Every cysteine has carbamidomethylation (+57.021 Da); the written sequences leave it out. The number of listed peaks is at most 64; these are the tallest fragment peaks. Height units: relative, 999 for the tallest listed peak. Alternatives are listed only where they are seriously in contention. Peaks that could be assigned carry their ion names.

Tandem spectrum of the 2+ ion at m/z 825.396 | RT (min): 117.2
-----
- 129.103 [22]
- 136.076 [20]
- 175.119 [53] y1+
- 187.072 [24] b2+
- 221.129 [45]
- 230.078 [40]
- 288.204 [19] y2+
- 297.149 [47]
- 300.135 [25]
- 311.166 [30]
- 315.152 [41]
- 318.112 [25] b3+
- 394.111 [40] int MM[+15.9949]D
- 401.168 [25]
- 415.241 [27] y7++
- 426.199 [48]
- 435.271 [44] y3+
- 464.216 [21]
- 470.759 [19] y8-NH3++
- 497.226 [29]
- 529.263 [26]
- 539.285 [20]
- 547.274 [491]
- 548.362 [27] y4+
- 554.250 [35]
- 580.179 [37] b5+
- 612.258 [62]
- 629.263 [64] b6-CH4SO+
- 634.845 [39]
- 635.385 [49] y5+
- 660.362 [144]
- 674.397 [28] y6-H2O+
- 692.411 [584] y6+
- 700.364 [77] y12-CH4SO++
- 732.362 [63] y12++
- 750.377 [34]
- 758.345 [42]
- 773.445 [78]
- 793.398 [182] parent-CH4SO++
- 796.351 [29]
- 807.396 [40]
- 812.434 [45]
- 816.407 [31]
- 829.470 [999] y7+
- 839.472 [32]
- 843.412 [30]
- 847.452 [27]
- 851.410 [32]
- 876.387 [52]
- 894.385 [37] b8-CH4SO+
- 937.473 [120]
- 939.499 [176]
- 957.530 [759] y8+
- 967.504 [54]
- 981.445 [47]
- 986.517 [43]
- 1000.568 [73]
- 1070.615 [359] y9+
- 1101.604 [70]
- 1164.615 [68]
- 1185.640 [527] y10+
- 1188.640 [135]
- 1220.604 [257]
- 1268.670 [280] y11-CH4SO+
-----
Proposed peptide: GEMM[+15.9949]DLQHGSLFLR
How sure: highly likely, 95%
Molecular formula: C70H112N20O22S2; Matched intensity: 61%; Bond coverage: 12 of 13; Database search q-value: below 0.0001; Protein: L-lactate dehydrogenase A chain (LDHA, P00338); Residues: 60-73; Species: Homo sapiens

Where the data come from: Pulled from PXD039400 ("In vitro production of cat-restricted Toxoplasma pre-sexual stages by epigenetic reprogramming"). Species in the dataset: Homo sapiens and Toxoplasma gondii RH. Experimental condition: strain: RH AP2XII-1 mAID / AP2XI-2 mAID; material: infected human foreskin fibroblast cells; genotype: AP2XII-1 and AP2XI-2 conditional double knockdown (auxin-inducible degron); treatment: indole-3-acetic acid (AP2 depletion); time: 48 h; medium: DMEM with 10% fetal bovine serum. Peptides were generated by digestion with trypsin. Run on Q Exactive HF.